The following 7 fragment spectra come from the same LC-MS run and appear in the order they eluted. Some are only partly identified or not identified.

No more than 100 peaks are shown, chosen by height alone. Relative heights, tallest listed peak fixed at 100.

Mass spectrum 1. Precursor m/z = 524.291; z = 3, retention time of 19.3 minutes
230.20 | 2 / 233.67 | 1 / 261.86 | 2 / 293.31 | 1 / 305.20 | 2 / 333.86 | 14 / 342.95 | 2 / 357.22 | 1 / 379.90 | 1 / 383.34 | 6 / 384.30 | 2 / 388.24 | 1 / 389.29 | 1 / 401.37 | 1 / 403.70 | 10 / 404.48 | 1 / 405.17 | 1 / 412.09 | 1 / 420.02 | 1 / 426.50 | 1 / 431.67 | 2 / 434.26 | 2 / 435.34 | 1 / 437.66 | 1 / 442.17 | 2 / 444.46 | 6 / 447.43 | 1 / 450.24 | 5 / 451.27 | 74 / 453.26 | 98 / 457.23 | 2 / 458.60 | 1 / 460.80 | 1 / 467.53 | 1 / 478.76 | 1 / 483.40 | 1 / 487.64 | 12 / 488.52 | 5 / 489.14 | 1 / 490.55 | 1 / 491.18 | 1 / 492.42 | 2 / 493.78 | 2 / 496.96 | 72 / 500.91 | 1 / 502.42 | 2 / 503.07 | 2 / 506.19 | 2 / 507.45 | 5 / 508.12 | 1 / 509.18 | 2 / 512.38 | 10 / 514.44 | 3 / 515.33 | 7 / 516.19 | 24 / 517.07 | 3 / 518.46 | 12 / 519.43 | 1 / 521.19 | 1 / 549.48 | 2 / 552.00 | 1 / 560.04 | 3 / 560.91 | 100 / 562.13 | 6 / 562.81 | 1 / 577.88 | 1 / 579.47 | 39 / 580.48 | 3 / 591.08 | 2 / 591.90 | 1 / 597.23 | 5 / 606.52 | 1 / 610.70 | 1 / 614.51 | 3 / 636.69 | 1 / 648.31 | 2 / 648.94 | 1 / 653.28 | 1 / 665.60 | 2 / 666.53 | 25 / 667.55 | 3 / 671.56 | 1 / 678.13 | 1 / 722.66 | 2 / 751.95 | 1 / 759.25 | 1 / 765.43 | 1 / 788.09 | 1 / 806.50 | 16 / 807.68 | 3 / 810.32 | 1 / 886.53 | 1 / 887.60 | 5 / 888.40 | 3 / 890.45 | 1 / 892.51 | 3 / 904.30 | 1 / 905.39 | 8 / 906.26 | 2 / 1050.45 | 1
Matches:
#1 [TMTpro]-S[Formyl]EEQVSGAK[TMTpro] (confidence 0.90)
Bond coverage: 4 of 8; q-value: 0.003
Interpreted peaks:
  333.86 y4(2+)
  383.34 y5(2+)
  403.70 b4(2+)
  444.46 b5-H2O(2+)
  451.27 y1
  453.26 b5(2+)
  487.64 b6-H2O(2+)
  496.96 b6(2+)
  516.19 b7-H2O(2+)
  518.46 precursor-H2O(3+)
  560.91 b8(2+)
  579.47 y3
  580.48 y3 iso1
  666.53 y4
  667.55 y4 iso1
  806.50 b4
  807.68 b4 iso1
  887.60 b5-H2O
  888.40 b5-H2O iso1
  905.39 b5
  906.26 b5 iso1

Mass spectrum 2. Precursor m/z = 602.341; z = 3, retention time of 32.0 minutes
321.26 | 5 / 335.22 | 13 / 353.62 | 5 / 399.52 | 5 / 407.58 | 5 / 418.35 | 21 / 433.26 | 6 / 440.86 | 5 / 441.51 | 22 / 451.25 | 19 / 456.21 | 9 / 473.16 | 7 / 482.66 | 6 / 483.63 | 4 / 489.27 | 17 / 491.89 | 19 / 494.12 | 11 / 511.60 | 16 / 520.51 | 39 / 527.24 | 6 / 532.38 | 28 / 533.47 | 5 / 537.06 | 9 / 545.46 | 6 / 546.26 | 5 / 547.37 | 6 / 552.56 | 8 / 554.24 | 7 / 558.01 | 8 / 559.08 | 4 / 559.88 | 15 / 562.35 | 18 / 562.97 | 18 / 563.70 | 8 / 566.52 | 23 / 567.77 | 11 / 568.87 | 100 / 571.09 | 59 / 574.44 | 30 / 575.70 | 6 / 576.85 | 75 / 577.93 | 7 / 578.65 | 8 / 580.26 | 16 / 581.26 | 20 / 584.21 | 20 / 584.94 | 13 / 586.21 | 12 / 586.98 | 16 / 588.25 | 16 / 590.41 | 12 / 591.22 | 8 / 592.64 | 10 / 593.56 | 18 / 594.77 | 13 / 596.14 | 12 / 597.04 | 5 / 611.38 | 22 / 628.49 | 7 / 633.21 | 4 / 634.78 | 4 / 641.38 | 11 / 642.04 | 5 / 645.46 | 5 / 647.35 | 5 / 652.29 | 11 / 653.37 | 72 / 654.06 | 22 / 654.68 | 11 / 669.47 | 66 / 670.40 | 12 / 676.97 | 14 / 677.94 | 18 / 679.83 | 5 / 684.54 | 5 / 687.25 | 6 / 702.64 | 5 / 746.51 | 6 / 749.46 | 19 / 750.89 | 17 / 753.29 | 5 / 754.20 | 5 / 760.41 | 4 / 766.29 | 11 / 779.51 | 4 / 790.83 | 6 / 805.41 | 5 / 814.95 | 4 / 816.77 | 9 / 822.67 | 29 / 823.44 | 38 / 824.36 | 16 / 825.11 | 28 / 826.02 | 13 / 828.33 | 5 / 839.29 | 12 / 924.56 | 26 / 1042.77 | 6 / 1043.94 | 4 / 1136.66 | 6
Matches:
#1 [TMTpro]-QVHPDTGISS[Formyl]K[TMTpro] (confidence 0.80)
#2 [TMTpro]-QVHPDTGIS[Formyl]SK[TMTpro] (confidence 0.10)
Same sequence; the site is what is uncertain.
Interpreted peaks (top candidate):
  335.22 b3(2+)
  433.26 b1
  441.51 b5(2+)
  451.25 y1
  491.89 b6(2+)
  520.51 y7(2+) or b7(2+)
  532.38 b2
  533.47 b2 iso1
  566.52 y2
  568.87 y8(2+)
  576.85 b8(2+)
  611.38 b9-H2O(2+)
  641.38 a3
  653.37 y3
  669.47 b3
  670.40 b3 iso1
  677.94 b10(2+) or y10-H2O(2+)
  749.46 b4-NH3 or y4-NH3
  823.44 y5
  824.36 y5 iso1
  924.56 y6
  1136.66 y8

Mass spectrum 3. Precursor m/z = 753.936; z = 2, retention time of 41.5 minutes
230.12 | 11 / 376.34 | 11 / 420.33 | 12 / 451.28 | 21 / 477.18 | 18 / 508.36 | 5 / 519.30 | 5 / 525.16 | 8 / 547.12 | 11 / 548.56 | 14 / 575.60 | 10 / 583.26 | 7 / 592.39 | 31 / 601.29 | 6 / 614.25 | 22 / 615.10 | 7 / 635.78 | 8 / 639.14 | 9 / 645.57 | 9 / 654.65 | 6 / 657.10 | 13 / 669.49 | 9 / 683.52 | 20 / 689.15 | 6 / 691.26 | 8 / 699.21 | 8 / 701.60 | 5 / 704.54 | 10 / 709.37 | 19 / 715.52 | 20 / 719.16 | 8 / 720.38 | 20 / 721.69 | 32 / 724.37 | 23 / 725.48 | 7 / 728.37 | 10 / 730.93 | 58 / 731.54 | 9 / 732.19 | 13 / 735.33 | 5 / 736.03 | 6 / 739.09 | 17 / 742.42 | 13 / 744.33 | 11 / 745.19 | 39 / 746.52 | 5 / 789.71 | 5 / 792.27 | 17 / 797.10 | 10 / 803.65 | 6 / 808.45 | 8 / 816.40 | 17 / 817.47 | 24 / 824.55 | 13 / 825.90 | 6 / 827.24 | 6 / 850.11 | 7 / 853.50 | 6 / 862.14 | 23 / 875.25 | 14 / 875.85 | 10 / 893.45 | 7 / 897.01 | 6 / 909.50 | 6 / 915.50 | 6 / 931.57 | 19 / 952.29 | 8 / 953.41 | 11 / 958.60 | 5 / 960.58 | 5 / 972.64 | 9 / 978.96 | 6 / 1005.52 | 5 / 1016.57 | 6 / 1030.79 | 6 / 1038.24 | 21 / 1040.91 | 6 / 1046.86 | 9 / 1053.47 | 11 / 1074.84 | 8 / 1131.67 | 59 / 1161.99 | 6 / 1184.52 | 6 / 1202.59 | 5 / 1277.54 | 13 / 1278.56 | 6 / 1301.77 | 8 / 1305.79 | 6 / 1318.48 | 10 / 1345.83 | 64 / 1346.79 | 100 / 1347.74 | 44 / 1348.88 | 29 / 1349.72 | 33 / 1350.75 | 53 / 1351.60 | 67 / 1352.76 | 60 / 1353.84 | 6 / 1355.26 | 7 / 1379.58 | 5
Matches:
#1 [TMTpro]-ATS[Formyl]VTTYK[TMTpro] (confidence 0.90)
Bond coverage: 7 of 7; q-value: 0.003; From protein: Microsomal triglyceride transfer protein large subunit (Mttp, O08601); Protein's organism: Mus musculus
Interpreted peaks:
  376.34 b1
  451.28 y1
  477.18 b2
  592.39 b3
  614.25 y2
  615.10 y2 iso1
  691.26 b4
  715.52 y3
  745.19 precursor-H2O(2+)
  792.27 b5
  816.40 y4
  893.45 b6
  915.50 y5
  1131.67 y7

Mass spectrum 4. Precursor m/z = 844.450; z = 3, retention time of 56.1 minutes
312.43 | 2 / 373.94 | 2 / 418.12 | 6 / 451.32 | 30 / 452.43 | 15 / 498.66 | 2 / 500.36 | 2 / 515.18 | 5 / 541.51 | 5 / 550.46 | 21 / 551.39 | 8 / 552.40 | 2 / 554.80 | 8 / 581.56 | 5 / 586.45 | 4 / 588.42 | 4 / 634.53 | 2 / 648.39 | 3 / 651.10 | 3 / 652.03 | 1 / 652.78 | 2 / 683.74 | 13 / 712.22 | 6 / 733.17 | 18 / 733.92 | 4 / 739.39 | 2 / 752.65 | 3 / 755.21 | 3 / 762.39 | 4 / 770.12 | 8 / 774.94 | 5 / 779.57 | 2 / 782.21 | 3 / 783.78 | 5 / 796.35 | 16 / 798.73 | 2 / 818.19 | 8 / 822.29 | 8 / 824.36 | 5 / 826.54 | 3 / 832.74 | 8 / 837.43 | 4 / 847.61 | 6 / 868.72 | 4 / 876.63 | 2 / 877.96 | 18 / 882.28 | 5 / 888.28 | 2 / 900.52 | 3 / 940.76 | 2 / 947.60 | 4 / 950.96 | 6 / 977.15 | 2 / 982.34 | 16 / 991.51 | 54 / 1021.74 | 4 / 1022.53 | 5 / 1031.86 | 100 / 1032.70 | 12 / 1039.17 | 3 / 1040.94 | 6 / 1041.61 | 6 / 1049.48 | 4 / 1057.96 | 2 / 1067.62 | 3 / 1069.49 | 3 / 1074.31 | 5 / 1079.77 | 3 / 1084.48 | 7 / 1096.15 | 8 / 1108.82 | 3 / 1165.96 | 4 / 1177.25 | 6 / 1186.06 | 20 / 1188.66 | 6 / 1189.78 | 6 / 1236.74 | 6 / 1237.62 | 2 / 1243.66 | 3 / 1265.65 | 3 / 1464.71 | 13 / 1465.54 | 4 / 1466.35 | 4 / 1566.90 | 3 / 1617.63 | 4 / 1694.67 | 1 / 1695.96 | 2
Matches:
#1 [TMTpro]-FESQPQSQEVTEGQTVK[TMTpro] at M+1 (confidence 0.95)
Bond coverage: 9 of 16; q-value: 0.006; From protein: Myosin light chain kinase, smooth muscle (Mylk, Q6PDN3); Protein's organism: Mus musculus
Interpreted peaks:
  451.32 y1
  550.46 y2
  551.39 y2 iso1
  683.74 b9(2+)
  712.22 y10(2+)
  733.17 b10(2+)
  779.57 y4
  796.35 b4
  947.60 y6-H2O
  982.34 b15-H2O(2+)
  1021.74 b6
  1031.86 b16-H2O(2+)
  1236.74 b8
  1237.62 b8 iso1
  1464.71 b10
  1465.54 b10 iso1

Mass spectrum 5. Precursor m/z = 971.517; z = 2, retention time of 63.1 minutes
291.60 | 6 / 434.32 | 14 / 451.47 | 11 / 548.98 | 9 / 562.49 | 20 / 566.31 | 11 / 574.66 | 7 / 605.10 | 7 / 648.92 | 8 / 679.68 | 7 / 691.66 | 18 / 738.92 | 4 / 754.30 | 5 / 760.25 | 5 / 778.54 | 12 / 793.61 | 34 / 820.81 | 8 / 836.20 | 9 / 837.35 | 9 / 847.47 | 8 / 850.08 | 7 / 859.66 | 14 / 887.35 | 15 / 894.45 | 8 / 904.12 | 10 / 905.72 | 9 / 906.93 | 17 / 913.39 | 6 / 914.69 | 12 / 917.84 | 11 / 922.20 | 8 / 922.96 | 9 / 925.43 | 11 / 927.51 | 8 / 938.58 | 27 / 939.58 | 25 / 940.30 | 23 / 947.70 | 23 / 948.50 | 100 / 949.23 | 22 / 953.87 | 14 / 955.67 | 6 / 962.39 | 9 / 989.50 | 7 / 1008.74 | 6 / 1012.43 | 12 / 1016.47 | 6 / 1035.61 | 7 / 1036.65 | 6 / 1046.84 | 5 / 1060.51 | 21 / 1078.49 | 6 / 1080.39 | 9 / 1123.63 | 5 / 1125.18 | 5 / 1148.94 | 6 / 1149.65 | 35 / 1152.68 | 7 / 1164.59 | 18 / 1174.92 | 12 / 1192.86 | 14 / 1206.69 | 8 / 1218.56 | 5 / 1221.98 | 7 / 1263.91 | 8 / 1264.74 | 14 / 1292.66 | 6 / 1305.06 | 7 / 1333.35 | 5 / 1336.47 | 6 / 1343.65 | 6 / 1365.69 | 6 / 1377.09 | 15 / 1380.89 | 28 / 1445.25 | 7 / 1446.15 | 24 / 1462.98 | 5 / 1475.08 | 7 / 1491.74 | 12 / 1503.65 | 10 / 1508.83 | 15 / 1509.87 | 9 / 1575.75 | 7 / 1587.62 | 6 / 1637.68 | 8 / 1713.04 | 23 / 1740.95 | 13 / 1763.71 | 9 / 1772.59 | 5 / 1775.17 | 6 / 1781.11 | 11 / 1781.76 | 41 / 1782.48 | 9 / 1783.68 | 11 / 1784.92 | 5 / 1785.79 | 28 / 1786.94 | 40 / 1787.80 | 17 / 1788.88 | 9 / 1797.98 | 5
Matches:
#1 [TMTpro]-EGASEEEINLS[Formyl]K[TMTpro] (confidence 0.90)
Bond coverage: 9 of 11; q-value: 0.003
Interpreted peaks:
  434.32 b1
  451.47 y1
  562.49 b3
  566.31 y2
  679.68 y3
  778.54 b5
  793.61 y4
  906.93 y5
  1035.61 y6
  1149.65 b8
  1164.59 y7
  1263.91 b9
  1380.89 y9
  1491.74 b11
  1508.83 y11
  1509.87 y11 iso1

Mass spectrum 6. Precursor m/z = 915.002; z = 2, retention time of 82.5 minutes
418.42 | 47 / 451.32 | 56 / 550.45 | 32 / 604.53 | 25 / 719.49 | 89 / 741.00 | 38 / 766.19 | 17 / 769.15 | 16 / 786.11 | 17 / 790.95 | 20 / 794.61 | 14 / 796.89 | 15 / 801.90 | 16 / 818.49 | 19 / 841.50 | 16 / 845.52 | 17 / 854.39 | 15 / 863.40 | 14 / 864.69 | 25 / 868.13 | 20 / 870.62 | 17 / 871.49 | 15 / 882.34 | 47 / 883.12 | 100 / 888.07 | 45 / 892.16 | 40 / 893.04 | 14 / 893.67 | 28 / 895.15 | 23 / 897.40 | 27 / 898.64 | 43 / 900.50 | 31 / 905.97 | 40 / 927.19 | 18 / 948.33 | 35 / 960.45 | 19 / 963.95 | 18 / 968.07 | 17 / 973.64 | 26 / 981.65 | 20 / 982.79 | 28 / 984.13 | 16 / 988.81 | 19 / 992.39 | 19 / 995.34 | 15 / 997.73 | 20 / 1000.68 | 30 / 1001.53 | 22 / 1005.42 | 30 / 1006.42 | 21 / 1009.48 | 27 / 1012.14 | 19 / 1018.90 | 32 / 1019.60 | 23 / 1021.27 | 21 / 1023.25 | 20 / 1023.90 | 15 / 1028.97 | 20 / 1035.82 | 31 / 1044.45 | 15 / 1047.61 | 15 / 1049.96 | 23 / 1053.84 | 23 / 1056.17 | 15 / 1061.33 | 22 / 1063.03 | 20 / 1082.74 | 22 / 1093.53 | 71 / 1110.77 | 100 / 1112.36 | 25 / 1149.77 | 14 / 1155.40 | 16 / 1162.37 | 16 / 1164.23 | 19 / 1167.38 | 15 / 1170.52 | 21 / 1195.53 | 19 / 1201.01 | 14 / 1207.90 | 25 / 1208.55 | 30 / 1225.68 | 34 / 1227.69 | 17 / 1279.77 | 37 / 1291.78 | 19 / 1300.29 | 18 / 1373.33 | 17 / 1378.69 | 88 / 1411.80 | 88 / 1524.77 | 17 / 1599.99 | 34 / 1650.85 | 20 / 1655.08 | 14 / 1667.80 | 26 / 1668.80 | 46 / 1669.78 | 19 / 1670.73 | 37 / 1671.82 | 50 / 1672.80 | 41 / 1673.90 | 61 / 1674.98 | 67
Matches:
#1 [TMTpro]-LWDQTSS[Formyl]EVK[TMTpro] (confidence 0.75)
#2 [TMTpro]-LWDQTS[Formyl]SEVK[TMTpro] (confidence 0.15)
Same sequence; the site is what is uncertain.
From protein: Retinol dehydrogenase 7 (Rdh7, O88451); Protein's organism: Mus musculus
Interpreted peaks (top candidate):
  418.42 b1
  451.32 y1
  550.45 y2
  604.53 b2
  719.49 b3
  794.61 y4
  905.97 precursor-H2O(2+)
  982.79 y6
  1110.77 y7
  1225.68 y8
  1279.77 b8
  1378.69 b9
  1411.80 y9

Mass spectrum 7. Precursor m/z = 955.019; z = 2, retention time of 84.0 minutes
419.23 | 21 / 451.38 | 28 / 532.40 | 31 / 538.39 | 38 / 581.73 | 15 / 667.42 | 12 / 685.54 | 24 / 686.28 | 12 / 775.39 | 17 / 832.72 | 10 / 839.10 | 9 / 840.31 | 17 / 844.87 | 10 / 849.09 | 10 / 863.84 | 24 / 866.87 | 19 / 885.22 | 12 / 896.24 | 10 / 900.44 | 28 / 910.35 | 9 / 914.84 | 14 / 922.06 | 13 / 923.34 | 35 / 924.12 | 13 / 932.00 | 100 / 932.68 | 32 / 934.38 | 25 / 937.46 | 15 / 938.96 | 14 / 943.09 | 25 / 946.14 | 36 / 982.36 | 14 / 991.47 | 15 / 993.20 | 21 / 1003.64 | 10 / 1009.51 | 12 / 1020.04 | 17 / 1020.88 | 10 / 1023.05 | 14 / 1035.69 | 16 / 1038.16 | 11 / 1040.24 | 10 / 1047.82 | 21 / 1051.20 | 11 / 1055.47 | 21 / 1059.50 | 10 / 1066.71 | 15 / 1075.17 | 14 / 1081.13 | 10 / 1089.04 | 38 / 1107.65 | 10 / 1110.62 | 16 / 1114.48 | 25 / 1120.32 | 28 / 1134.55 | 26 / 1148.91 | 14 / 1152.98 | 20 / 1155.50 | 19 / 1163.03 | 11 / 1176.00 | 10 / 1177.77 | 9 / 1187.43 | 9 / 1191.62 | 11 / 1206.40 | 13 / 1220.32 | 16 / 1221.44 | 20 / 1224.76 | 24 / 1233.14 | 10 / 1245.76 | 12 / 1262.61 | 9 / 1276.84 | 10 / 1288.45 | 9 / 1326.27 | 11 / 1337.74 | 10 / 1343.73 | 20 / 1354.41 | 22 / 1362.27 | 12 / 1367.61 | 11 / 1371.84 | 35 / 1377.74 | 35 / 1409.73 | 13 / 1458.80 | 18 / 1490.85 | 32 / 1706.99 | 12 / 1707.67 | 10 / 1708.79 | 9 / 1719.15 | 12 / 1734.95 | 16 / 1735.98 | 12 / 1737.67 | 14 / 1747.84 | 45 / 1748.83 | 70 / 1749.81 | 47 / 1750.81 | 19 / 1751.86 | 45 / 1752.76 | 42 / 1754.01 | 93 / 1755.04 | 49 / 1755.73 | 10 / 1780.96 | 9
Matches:
#1 [TMTpro]-NIS[Formyl]QSFTNFSK[TMTpro] (confidence 0.90)
Bond coverage: 9 of 10; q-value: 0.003; From protein: Cytochrome P450 2C29 (Cyp2c29, Q64458); Protein's organism: Mus musculus
Interpreted peaks:
  419.23 b1
  451.38 y1
  532.40 b2
  538.39 y2
  667.42 y3-H2O
  685.54 y3
  775.39 b4
  900.44 y5
  946.14 precursor-H2O(2+)
  1009.51 b6
  1110.62 b7
  1134.55 y7
  1224.76 b8
  1262.61 y8
  1371.84 b9
  1377.74 y9
  1458.80 b10
  1490.85 y10

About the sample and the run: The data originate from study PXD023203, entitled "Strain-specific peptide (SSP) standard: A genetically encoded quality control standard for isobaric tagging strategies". The analysed material came from Mus musculus. Conditions of this sample: material: liver; mixed channels: liver from 8 mouse strains (129S1/SvImJ, A/J, C57BL/6J, CAST/EiJ, NOD/ShiLtJ, NZO/HlLtJ, PWK/PhJ, WSB/EiJ). Proteins were subjected to digestion with trypsin. Precursors were fragmented using CID; instrument: Orbitrap Eclipse. The fragment scans are low resolution (about ±0.5 m/z).